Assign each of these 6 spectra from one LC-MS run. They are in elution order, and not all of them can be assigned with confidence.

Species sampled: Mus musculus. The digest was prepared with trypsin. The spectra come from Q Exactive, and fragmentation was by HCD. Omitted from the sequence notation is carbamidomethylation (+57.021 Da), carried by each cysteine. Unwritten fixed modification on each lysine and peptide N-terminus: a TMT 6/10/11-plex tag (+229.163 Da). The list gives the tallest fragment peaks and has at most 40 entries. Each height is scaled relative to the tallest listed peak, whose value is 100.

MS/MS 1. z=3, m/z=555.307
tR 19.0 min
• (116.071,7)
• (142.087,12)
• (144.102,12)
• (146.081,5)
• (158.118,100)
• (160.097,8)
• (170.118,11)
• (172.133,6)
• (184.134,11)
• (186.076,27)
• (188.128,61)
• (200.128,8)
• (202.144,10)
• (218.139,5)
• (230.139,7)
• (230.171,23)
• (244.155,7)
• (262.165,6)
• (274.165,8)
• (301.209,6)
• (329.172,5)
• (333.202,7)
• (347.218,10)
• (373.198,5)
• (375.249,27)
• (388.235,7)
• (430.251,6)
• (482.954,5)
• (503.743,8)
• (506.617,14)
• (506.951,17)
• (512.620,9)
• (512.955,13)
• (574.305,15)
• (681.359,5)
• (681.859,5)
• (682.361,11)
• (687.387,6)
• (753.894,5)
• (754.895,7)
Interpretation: AESGLSDRKDQ, probability 90%
Mods: only the fixed ones; Formula: C63[13C]8H120N18[15N]2O25; Calculated mass: 1662.8943 Da; Protein's organism: Mus musculus; Residues whose order the peaks leave open: S3-G4, S6-D7, R8-Q11
Interpreted peaks:
m/z 388.24: y4(2+)
m/z 682.36: y10(2+)
m/z 301.21: b1
m/z 430.25: b2
m/z 574.31: b4
m/z 687.39: b5
m/z 230.17: intact tag

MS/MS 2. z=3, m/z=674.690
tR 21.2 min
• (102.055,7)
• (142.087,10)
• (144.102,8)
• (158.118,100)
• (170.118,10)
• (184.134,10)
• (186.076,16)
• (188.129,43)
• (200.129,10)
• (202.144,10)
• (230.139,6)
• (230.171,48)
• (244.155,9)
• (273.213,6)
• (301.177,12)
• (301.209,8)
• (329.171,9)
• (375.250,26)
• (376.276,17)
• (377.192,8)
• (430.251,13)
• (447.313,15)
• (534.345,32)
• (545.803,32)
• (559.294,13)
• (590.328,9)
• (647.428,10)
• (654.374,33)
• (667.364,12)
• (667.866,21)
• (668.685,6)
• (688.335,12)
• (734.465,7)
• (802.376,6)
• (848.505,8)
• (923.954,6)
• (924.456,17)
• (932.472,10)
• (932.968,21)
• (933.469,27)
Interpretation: AEEENRSENSLSAK, probability 99%
Mods: only the fixed ones; Formula: C77[13C]8H142N22[15N]2O32; Calculated mass: 2021.0431 Da; Protein's organism: Mus musculus; Residues whose order the peaks leave open: R6-E8
Interpreted peaks:
m/z 376.28: y1
m/z 447.31: y2
m/z 534.35: y3
m/z 647.43: y4
m/z 734.47: y5
m/z 848.51: y6
m/z 667.87: y10(2+)
m/z 301.21: b1
m/z 430.25: b2
m/z 559.29: b3
m/z 688.34: b4
m/z 802.38: b5
m/z 273.21: a1
m/z 668.69: precursor-H2O(3+)
m/z 102.06: immonium E
m/z 230.17: intact tag

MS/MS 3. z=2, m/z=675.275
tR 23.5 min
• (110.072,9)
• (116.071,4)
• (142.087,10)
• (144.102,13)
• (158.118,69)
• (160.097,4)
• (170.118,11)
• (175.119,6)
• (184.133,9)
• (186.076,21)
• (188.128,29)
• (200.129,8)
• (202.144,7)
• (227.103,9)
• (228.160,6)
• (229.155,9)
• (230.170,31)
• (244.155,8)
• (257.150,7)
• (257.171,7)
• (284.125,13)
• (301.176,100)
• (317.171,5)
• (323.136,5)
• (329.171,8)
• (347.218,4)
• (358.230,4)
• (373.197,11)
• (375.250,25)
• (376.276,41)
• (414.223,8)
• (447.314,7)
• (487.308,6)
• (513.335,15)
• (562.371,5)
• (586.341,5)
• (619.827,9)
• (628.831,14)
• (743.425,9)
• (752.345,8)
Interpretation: no confident match

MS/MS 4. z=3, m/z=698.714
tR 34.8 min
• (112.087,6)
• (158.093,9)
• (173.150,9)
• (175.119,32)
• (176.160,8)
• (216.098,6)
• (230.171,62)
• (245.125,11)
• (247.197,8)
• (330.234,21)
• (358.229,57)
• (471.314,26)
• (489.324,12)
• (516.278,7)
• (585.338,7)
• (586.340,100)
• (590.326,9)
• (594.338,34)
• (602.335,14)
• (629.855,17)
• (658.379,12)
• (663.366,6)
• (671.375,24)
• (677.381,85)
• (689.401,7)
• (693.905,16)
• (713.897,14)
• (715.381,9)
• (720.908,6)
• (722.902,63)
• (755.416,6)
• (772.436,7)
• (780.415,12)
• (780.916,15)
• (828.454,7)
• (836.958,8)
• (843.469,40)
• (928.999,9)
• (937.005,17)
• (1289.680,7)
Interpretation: QLDEKDAM[Oxidation]VSQLSR, probability 99%
Mods: oxidation on M8; Formula: C82[13C]8H154N22[15N]2O30S; Calculated mass: 2093.1192 Da; Protein's organism: Mus musculus; Residues whose order the peaks leave open: K5-D6, S10-S13
Interpreted peaks:
m/z 175.12: y1
m/z 590.33: y5
m/z 689.40: y6
m/z 358.23: b1
m/z 471.31: b2
m/z 586.34: b3
m/z 715.38: b4
m/z 594.34: b6(2+)
m/z 629.86: b7(2+)
m/z 158.09: y1-NH3
m/z 245.13: y2-NH3
m/z 772.44: y7-CH4SO
m/z 843.47: y8-CH4SO
m/z 585.34: b6-H2O(2+)
m/z 330.23: a1
m/z 677.38: precursor-CH4SO(3+)
m/z 216.10: internal SQ
m/z 602.34: internal DEK
m/z 112.09: immonium R-NH3
m/z 230.17: intact tag

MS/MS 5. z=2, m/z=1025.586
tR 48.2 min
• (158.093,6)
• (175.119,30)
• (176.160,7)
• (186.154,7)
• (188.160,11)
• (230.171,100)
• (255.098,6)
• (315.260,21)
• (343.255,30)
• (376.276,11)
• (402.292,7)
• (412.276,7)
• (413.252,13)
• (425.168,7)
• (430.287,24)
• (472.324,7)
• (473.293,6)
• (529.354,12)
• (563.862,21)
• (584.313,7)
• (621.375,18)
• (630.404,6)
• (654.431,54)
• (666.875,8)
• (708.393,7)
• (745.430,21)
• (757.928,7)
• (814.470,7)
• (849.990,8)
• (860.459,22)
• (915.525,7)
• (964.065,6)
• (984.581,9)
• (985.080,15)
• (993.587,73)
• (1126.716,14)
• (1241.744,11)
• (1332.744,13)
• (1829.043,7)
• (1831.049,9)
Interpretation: LSVTDDKDM[Oxidation]VLALR, probability 99%
Mods: oxidation on M9; Formula: C83[13C]8H158N20[15N]2O28S; Calculated mass: 2049.1546 Da; Protein's organism: Mus musculus; Residues whose order the peaks leave open: K7-D8, M9-V10, L11-L13
Interpreted peaks:
m/z 175.12: y1
m/z 472.32: y4
m/z 343.26: b1
m/z 430.29: b2
m/z 529.35: b3
m/z 630.40: b4
m/z 745.43: b5
m/z 860.46: b6
m/z 1332.74: b8
m/z 666.88: b8(2+)
m/z 158.09: y1-NH3
m/z 654.43: y6-CH4SO
m/z 1126.72: y8-CH4SO
m/z 1241.74: y9-CH4SO
m/z 412.28: b2-H2O
m/z 315.26: a1
m/z 402.29: a2
m/z 993.59: precursor-CH4SO(2+)
m/z 230.17: intact tag

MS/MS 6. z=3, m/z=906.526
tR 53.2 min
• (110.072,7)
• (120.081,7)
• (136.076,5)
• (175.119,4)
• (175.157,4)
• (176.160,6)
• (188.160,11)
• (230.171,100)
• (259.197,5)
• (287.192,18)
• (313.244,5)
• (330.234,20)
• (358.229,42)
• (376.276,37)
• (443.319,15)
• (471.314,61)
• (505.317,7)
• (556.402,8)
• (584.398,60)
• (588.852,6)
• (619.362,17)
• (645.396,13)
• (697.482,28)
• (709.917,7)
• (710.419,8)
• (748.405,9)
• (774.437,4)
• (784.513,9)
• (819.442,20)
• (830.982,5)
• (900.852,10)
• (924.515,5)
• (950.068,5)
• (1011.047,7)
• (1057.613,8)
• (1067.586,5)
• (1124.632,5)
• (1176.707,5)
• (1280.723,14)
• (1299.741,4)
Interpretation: GALLLSSGELEELKAENEK, probability 99%
Mods: only the fixed ones; Formula: C111[13C]12H208N25[15N]3O39; Calculated mass: 2716.5467 Da; Protein's organism: Mus musculus; Residues whose order the peaks leave open: S7-E9
Interpreted peaks:
m/z 376.28: y1
m/z 505.32: y2
m/z 619.36: y3
m/z 748.41: y4
m/z 819.44: y5
m/z 1176.71: y6
m/z 588.85: y6(2+)
m/z 645.40: y7(2+)
m/z 709.92: y8(2+)
m/z 774.44: y9(2+)
m/z 830.98: y10(2+)
m/z 1011.05: y14(2+)
m/z 1067.59: y15(2+)
m/z 287.19: b1
m/z 358.23: b2
m/z 471.31: b3
m/z 584.40: b4
m/z 697.48: b5
m/z 784.51: b6
m/z 1057.61: b9
m/z 1299.74: b11
m/z 950.07: b14(2+)
m/z 259.20: a1
m/z 330.23: a2
m/z 443.32: a3
m/z 556.40: a4
m/z 900.85: precursor-NH3(3+)
m/z 230.17: intact tag
m/z 710.42: y8(2+) M+1